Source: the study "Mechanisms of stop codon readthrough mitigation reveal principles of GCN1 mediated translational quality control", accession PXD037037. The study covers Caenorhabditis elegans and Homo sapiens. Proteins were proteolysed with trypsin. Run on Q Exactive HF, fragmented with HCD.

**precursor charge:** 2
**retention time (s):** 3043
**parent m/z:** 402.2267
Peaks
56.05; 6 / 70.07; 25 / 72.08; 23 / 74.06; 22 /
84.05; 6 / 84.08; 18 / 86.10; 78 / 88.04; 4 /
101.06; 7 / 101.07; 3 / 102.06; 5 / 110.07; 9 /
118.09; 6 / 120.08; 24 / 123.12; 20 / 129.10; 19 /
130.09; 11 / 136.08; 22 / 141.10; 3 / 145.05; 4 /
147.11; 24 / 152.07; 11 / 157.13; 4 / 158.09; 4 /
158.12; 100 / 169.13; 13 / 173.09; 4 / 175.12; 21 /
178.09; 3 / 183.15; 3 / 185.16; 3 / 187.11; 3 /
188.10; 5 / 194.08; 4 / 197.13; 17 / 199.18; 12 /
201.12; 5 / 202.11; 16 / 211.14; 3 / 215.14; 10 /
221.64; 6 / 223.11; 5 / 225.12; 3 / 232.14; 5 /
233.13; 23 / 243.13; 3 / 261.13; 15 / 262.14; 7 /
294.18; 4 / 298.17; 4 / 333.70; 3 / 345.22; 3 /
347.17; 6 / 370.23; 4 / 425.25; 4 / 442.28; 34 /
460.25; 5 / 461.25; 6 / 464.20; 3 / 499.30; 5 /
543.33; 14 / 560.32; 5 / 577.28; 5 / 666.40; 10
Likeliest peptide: M(+15.99)LTPLGR - 99%
Modified residues: oxidation on M1
Chemical formula: C34H62N10O10S
Mass error: +2.2 ppm
Intensity explained: 37%
Neutral mass: 802.439 Da
Residues whose order the peaks leave open: M1-L2
Peak assignments:
86.10: imm L/I
442.28: y4
70.07: imm P
233.13: a2
74.06: imm T
175.12: y1
197.13: b2-64
261.13: b2
543.33: y5
221.64: y4^2+
232.14: y2
158.09: y1-17
370.23: prec-64^2+
298.17: b3-64
425.25: y4-17
345.22: y3